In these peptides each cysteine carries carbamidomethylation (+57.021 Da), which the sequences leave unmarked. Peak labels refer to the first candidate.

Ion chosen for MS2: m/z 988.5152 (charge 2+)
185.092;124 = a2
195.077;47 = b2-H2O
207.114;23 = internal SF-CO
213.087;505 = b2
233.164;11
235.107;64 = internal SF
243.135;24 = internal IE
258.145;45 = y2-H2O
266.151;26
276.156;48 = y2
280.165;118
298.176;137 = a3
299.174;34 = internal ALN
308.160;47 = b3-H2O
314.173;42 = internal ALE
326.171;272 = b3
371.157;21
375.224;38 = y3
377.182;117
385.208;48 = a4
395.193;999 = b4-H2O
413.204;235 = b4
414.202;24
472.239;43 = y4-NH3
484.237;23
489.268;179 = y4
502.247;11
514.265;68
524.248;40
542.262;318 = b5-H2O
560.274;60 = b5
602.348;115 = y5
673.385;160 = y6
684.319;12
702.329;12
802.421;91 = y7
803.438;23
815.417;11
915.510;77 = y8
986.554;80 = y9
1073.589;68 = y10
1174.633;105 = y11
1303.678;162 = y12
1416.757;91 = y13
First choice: (+26)-EGLSFIETSALEALNVEK
Reliability: 90%
PTMs: an acetaldehyde adduct on the N-terminus; Calculated monoisotopic mass: 1975.0150 Da; Share of listed intensity explained: 89%; Bond coverage: 15 of 17; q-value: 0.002; Neutral mass: 1975.016 Da

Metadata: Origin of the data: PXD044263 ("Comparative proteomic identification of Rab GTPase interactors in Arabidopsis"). Sample from Arabidopsis thaliana. Conditions of this sample: strain: Col-0; material: roots; treatment: naphthyl acetic acid; dose: 5 µM; time: 3 days after treatment (17 days growth); medium: 0.3x Murashige and Skoog, 1% sucrose, liquid; extract: anti-GFP co-immunoprecipitation of crosslinked microsomes. Proteins were subjected to digestion with trypsin. Acquired on Q Exactive.